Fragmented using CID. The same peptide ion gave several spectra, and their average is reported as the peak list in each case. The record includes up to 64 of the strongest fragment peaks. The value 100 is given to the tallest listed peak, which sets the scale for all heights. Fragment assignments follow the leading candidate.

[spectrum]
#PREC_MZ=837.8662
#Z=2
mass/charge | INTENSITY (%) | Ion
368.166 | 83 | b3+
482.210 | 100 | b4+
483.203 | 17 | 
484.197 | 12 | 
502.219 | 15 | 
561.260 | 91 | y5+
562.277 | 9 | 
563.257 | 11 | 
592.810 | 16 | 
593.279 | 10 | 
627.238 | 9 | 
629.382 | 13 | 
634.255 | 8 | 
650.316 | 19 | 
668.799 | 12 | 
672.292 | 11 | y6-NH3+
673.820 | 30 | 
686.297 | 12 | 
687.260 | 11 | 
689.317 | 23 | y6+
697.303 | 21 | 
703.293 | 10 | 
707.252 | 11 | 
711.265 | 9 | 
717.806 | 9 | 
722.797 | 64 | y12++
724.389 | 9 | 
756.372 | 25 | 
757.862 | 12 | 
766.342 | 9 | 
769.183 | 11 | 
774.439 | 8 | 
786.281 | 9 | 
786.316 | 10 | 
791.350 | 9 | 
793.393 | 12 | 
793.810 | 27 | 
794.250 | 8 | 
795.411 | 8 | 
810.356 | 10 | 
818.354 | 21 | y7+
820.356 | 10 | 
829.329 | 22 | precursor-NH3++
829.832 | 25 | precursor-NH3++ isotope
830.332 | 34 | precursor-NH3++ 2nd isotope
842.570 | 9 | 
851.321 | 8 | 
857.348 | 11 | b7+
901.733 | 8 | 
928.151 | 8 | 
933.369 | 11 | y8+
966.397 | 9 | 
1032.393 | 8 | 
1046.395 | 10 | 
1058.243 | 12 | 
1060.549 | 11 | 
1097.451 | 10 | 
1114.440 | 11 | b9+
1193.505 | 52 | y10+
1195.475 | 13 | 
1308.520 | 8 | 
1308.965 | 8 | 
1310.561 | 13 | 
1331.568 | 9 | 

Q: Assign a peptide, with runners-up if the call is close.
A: VMHNPYDEQPGMEK, probability 0.99

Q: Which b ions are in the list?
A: b3, b4, b7 and b9.

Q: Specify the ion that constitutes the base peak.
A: The ion at m/z 482.210 is b4+, corresponding to the first 4 residues (VMHN), charge 1+.